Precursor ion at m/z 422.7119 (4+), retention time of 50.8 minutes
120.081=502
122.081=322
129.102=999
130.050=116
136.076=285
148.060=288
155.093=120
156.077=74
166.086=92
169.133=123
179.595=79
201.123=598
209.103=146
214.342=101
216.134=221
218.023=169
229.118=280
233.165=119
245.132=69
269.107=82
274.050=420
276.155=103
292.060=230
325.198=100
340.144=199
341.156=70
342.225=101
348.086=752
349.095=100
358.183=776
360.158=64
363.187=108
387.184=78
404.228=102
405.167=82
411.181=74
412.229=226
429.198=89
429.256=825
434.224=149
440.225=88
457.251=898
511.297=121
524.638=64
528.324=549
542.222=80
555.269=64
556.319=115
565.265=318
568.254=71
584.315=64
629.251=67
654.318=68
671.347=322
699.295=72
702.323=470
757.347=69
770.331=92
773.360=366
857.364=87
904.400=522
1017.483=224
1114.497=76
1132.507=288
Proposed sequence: SNRVVDLMAHMASKE (very high)
Elemental formula: C69H118N22O23S2; Calculated monoisotopic mass: 1686.8182 Da; Backbone bonds with an ion: 12 of 14; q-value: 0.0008; Protein: Glyceraldehyde-3-phosphate dehydrogenase (GAPDH, P04406); Location: 321-335; Precursor neutral mass: 1686.818 Da; Order not fixed by the main ion series: S1-R3
Peak annotations: [(148.060, "y1"), (276.155, "y2"), (363.187, "y3"), (434.224, "y4"), (565.265, "y5"), (702.323, "y6"), (773.360, "y7"), (387.184, "y7++"), (904.400, "y8"), (1017.483, "y9"), (1132.507, "y10"), (358.183, "b3"), (179.595, "b3++"), (457.251, "b4"), (556.319, "b5"), (671.347, "b6"), (130.050, "y1-H2O"), (209.103, "y4-NH3++"), (1114.497, "y10-H2O"), (341.156, "b3-NH3"), (440.225, "b4-NH3"), (654.318, "b6-NH3"), (429.256, "a4"), (528.324, "a5"), (340.144, "int. MAH"), (360.158, "int. DLM"), (411.181, "int. AHMA")]

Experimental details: Organisms in this study: Homo sapiens and Human immunodeficiency virus 1. HLA class I-peptide complexes immunoprecipitated with W6/32 from infected cells, acid-eluted, RP-HPLC pre-fractionated into odd/even pools; nanoLC C18 60 min gradient, Q Exactive HF-X DDA, HCD. Conditions of this sample: strain: CD4.221-C*12:02; material: B lymphoblastoid cells; treatment: HIV-1 NL4-3 PolV472A infection; genotype: virus Pol V472A mutant; time: 3 days post infection; extract: HLA class I peptides (W6/32 immunoprecipitation); fraction: odd fraction pool. Prep note: protease digestion skipped.